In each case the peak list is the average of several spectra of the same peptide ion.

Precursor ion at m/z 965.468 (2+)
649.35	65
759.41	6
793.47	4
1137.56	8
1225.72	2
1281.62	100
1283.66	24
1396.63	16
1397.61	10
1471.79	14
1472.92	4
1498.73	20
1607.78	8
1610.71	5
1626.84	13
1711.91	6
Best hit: (+304.21)-QTDGSFAC(+57.02)VAESPTR
Est. probability: 90%
Next best: nothing close
Modified residues: an iTRAQ 8-plex tag on the N-terminus and carbamidomethylation on C8 | Monoisotopic mass: 1928.9205 Da | Cleavages seen: 4 of 14 | Protein: Protein LPA3 (LPA3, Q8H0W0) | Species: Arabidopsis thaliana
Assignments: b3 649.35 | y7 759.41 | b5 793.47 | y10 1137.56 | y12 1281.62 | y13 1396.63 | y13 13C 1397.61 | a13 1626.84

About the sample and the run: The sample comes from Arabidopsis thaliana. Spectra were acquired by CID fragmentation. MS2 resolution: low (0.5 m/z tolerance).